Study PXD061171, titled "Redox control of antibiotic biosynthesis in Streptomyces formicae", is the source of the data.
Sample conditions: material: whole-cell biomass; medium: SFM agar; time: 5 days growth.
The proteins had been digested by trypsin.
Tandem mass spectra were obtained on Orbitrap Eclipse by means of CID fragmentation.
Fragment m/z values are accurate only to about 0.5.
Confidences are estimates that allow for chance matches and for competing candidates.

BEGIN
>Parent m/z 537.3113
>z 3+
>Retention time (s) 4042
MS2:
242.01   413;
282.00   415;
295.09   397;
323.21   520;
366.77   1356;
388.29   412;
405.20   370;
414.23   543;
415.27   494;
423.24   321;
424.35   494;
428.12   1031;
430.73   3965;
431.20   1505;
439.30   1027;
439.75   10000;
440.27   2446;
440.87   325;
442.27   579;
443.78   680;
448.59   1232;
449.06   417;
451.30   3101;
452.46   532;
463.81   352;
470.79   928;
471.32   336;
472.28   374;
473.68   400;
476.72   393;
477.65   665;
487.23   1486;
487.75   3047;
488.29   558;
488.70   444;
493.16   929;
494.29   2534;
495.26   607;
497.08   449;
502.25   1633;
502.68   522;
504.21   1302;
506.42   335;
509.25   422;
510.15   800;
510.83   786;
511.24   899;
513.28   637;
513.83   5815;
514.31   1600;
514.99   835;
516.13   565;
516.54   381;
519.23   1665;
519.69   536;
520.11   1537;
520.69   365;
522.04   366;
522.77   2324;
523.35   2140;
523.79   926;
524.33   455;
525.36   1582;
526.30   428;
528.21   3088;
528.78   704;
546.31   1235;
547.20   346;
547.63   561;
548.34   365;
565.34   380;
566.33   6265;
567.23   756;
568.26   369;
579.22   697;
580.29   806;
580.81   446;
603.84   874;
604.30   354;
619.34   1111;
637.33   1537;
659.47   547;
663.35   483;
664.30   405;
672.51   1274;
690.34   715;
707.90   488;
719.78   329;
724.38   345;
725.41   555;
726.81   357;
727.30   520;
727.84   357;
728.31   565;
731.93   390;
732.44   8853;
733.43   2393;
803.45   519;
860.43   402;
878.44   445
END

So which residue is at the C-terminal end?
K, that is, lysine.

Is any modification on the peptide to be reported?
Yes, record a TMTpro tag on the N-terminus and a TMTpro tag on K10.

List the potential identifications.
[+304.2071]-AVAWPGSADK[+304.2071]
ID confidence: 99%

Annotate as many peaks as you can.
439.75 → y6^2
732.44 → b4
566.33 → y2
513.83 → b8-H2O^2
430.73 → y6-H2O^2
451.30 → y1
487.75 → b7^2
733.43 → b4 M+1
522.77 → b8^2
637.33 → y3
546.31 → b3
619.34 → y3-H2O
580.29 → b9^2
567.23 → y2 M+1
452.46 → y1 M+1
878.44 → y6
548.34 → y2-H2O
547.20 → b3 M+1
724.38 → y4

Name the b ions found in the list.
b3, b4, b7, b8 and b9.

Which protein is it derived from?
phospholipase D (KY5_2714c, A0A291Q7Y8), residues 422 to 431.

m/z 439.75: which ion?
The ion at m/z 439.75 is y6^2, corresponding to the last 6 residues (PGSADK), charge 2+.